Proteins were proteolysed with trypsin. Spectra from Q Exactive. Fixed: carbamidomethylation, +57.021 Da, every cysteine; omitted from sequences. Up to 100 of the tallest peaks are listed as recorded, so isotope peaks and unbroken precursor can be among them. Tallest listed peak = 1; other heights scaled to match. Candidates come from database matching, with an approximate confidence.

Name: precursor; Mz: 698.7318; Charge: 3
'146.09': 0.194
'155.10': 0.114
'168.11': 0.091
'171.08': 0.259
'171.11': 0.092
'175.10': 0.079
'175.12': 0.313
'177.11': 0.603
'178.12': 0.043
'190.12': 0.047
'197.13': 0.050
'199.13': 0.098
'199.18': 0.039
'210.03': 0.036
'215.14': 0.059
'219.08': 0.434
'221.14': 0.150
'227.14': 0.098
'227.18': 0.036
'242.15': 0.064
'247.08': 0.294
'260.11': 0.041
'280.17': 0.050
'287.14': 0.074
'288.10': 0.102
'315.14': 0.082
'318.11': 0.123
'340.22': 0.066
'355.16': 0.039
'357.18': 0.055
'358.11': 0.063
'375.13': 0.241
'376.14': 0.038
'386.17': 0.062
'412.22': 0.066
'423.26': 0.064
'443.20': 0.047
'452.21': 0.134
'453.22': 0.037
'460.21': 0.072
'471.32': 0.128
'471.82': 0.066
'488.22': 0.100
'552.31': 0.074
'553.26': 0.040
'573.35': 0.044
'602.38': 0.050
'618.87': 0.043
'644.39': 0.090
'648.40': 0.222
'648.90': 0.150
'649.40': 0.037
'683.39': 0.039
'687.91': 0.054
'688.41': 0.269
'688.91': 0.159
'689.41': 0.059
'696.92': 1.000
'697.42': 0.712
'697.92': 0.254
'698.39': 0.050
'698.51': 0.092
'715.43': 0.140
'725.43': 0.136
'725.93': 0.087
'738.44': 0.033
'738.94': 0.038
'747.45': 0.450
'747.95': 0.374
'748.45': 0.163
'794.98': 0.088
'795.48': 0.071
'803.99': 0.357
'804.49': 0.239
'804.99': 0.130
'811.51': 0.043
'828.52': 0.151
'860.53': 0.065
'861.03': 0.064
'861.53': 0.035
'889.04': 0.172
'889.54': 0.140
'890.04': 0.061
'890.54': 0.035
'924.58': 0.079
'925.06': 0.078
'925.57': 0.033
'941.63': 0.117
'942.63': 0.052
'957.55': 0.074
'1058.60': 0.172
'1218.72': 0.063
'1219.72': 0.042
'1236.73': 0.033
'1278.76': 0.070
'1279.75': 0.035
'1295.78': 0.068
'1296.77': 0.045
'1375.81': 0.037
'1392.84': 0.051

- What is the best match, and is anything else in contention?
  DMAGLLTPPAADLLISALRR
Estimated confidence: 99%
Other possibilities: -

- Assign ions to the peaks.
  171.11	internal GL
175.12	y1
197.13	internal LT-H2O
199.18	internal LL-CO
215.14	internal LT
219.08	a2
227.18	internal LL
242.15	internal AGL
247.08	b2
260.11	internal MAG
318.11	b3
355.16	internal PAAD
375.13	b4
376.14	b4 M+1
452.21	internal PPAAD
453.22	internal PPAAD M+1
471.32	y8++
471.82	y8++ M+1
488.22	b5
602.38	y5
648.40	y12++
648.90	y12++ M+1
649.40	y12++ M+2
687.91	y13-H2O++
688.41	y13-NH3++
688.91	y13-NH3++ M+1
689.41	y13-NH3++ M+2
696.92	y13++
697.42	y13++ M+1
697.92	y13++ M+2
738.44	y14-H2O++
738.94	y14-H2O++ M+1
747.45	y14++
747.95	y14++ M+1
748.45	y14++ M+2
794.98	y15-H2O++
795.48	y15-H2O++ M+1
803.99	y15++
804.49	y15++ M+1
804.99	y15++ M+2
811.51	y7-NH3
860.53	y16++
861.03	y16++ M+1
861.53	y16++ M+2
889.04	y17++
889.54	y17++ M+1
890.04	y17++ M+2
890.54	y17++ M+3
941.63	y8
942.63	y8 M+1
1278.76	y12-NH3
1295.78	y12
1296.77	y12 M+1
1375.81	y13-NH3
1392.84	y13